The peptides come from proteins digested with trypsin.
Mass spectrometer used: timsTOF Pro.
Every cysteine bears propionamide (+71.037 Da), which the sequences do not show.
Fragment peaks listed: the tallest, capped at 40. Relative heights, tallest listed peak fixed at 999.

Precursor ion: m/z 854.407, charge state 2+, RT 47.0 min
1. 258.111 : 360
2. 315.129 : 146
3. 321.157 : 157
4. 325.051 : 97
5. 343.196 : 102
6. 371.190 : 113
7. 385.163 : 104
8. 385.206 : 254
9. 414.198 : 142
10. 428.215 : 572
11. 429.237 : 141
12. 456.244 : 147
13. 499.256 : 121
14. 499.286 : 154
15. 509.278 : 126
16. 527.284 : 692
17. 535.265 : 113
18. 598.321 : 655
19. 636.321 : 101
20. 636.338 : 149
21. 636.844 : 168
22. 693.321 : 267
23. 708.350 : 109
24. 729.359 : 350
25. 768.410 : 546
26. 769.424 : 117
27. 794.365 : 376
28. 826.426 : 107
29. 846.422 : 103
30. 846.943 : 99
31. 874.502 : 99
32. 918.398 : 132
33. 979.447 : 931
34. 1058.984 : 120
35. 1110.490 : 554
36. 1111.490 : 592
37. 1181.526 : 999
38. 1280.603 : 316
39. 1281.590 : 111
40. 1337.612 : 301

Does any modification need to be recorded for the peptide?
None.

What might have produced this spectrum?
AADIGVAMGQTGTDVCK 0.99

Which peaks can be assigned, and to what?
1181.526 -> y_11, 979.447 -> y_9, 527.284 -> b_6, 598.321 -> b_7, 1111.490 -> y_10 13C, 428.215 -> b_5, 1110.490 -> y_10, 794.365 -> y_7, 258.111 -> b_3, 729.359 -> b_8, 1280.603 -> y_12, 1337.612 -> y_13, 693.321 -> y_6, 385.206 -> internal-DIGV, 321.157 -> y_2, 499.286 -> a_6, 509.278 -> b_6-18, 371.190 -> b_4, 535.265 -> y_4, 343.196 -> a_4

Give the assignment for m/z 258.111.
The peak at m/z 258.111 comes from b_3, that is, the first 3 residues (AAD), charge 1+.